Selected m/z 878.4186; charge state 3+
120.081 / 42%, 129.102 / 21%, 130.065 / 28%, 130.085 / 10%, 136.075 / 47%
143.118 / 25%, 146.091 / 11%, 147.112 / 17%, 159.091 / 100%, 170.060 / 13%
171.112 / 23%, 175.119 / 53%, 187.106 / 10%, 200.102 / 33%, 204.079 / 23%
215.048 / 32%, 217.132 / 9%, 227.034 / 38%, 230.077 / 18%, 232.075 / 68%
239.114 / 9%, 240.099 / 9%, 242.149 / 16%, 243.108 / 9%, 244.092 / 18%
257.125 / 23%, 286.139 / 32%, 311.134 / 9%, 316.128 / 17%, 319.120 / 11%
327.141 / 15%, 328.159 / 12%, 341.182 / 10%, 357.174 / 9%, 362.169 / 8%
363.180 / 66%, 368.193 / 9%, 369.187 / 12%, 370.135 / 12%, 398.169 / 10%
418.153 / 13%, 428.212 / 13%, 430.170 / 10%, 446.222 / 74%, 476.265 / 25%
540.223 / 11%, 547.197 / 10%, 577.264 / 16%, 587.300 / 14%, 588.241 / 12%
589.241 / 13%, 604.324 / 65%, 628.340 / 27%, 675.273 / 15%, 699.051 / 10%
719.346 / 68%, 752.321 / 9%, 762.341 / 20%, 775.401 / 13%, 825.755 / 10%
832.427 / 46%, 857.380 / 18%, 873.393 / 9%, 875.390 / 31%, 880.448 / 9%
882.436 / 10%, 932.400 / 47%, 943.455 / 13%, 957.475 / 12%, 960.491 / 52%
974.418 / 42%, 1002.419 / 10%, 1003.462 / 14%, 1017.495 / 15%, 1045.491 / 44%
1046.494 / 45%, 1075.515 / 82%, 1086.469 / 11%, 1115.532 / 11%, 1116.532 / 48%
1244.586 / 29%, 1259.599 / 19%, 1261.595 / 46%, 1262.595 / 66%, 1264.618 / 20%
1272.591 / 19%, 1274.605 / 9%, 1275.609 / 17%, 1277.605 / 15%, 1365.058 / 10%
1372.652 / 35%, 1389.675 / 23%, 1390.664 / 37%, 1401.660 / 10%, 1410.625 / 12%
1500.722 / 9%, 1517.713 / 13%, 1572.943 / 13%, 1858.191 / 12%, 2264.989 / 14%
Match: YTEH(+57.02)STVGLAQQWDQLDQLGMR (0.35) or (+57.02)-YTEHSTVGLAQQWDQLDQLGMR (0.25) or YTE(+57.02)HSTVGLAQQWDQLDQLGMR (0.05) or other (0.35)
Observed mass: 2632.234 Da
Fragment ions, assuming the first:
- 136.08: immonium Y
- 143.12: GL-CO internal
- 159.09: immonium W
- 171.11: GL internal
- 175.12: y1
- 200.10: AQ internal
- 242.15: QL internal
- 244.09: DQ internal
- 257.13: QQ internal
- 328.16: AQQ internal
- 357.17: DQL internal
- 363.18: y3
- 430.17: QWD internal
- 476.27: y4
- 587.30: y5-NH3
- 588.24: b4
- 604.32: y5
- 675.27: b5
- 719.35: y6
- 832.43: y7
- 857.38: b7-H2O
- 875.39: b7
- 932.40: b8
- 943.46: y8-NH3
- 960.49: y8
- 1017.50: a9
- 1045.49: b9
- 1046.49: b9 13C
- 1075.52: y9
- 1116.53: b10
- 1244.59: b11
- 1261.60: y10
- 1262.60: y10 13C
- 1372.65: b12
- 1517.71: y12

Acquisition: The sample was obtained from Homo sapiens. Sample conditions: strain: HepG2-NTCP-K7; material: cell extract; time: 5 min; extract: streptavidin bead pull-down, urea elution. Protein cleavage by trypsin. The fragmentation method was HCD, and the measurements were made on Orbitrap Exploris 480.